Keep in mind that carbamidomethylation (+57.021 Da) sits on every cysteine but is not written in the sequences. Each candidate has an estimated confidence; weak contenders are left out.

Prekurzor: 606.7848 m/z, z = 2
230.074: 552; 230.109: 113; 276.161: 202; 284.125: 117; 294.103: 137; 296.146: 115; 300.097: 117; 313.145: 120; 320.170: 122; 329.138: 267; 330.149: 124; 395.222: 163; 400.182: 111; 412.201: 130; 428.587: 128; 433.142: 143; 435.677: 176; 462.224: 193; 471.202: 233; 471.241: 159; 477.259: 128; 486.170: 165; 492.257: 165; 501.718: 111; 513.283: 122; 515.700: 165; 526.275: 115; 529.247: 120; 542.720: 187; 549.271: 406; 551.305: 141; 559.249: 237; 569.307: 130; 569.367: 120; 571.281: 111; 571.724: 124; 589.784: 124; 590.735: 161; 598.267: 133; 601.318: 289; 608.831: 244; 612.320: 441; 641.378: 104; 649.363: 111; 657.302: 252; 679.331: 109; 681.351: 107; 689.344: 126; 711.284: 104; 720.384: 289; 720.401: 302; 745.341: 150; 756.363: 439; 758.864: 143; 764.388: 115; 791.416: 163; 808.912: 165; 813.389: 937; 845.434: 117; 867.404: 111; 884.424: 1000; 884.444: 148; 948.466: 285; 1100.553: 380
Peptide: DNVAGVQFHPE, probability 99%
Modifications: none
Calculated mass: 1211.5571 Da
Precursor error: -1.7 ppm
Bonds covered: 7 of 10
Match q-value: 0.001
From protein: Imidazole glycerol phosphate synthase subunit HisH (hisH, Q9A231)
Protein's organism: Caulobacter vibrioides
Measured neutral mass: 1211.555 Da
Specificity: one end was not made by the enzyme
Ion assignments: y8 at 884.424, y7 at 813.389, b2 at 230.074, y6 at 756.363, y10++ at 549.271, y5 at 657.302, y9++ at 492.257, prec-NH3++ at 598.267, y4 at 529.247, b4 at 400.182, y8-NH3 at 867.404

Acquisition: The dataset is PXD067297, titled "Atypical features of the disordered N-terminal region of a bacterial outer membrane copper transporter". Sample source (organism): Caulobacter vibrioides NA1000. Recorded for this sample: strain: NA1000; medium: PYE. Digestion was done with trypsin. The data come from timsTOF Pro.